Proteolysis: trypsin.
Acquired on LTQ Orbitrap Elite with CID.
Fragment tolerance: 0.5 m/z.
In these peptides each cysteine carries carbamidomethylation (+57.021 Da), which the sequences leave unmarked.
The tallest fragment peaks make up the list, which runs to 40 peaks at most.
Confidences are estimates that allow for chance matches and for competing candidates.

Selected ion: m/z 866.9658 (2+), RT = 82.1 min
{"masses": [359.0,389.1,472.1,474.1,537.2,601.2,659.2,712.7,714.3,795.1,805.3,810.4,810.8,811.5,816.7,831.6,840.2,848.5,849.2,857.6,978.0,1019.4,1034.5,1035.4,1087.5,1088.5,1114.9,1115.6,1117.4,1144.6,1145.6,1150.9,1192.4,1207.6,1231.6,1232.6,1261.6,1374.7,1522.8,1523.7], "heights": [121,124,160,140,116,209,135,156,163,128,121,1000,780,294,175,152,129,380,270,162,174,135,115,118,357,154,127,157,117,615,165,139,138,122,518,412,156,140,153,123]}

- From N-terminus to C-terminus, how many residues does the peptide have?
  Its length is 16 residues.

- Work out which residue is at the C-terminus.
  R, arginine.

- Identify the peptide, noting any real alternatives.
  IPAGYSGPLYLEISPR
Assignment confidence: very strong, 98%
Alternative assignments: -

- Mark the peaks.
  y3 359.0, y4 472.1, y5 601.2, y6 714.3, y9 1087.5, y10 1144.6, y11 1231.6, y14 1522.8, y15++ 810.4, b10 1019.4, b12 1261.6, b13 1374.7, a5 474.1, y9 13C 1088.5, y10 13C 1145.6, y11 13C 1232.6, y14 13C 1523.7